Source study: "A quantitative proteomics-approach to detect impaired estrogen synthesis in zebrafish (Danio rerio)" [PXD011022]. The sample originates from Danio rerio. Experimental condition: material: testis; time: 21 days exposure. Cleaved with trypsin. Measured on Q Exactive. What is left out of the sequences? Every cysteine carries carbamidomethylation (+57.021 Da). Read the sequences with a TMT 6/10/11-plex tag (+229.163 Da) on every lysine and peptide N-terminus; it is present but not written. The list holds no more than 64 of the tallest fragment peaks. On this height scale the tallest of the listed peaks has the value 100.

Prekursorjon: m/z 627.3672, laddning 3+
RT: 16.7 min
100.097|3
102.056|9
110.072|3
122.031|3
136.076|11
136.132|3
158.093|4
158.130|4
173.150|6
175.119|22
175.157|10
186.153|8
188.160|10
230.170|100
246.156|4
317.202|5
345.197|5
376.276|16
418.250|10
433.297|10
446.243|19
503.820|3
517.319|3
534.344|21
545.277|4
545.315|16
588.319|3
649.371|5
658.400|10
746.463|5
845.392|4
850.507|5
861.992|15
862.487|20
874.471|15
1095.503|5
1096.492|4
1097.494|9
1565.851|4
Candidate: SEVITDKDTGK (confidence 99%)
Elemental formula: C73[13C]12H145N16[15N]3O27
Calculated monoisotopic mass: 1879.0871 Da
Precursor mass error: -3.9 ppm
Share of listed intensity explained: 59%
Bond coverage: 9 of 10
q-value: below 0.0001
Source protein: Heterogeneous nuclear ribonucleoprotein A0b isoform X1 (hnrnpa0b, A0AC58H5Q9)
Location: 128-138
Residues whose order the peaks leave open: T5-D6
Peaks accounted for: 376.276 y1; 433.297 y2; 534.344 y3; 649.371 y4; 503.820 y5^2+; 317.202 b1; 446.243 b2; 545.315 b3; 658.400 b4; 874.471 b6; 418.250 a2; 517.319 a3; 588.319 DKD internal; 102.056 imm(E); 230.170 whole tag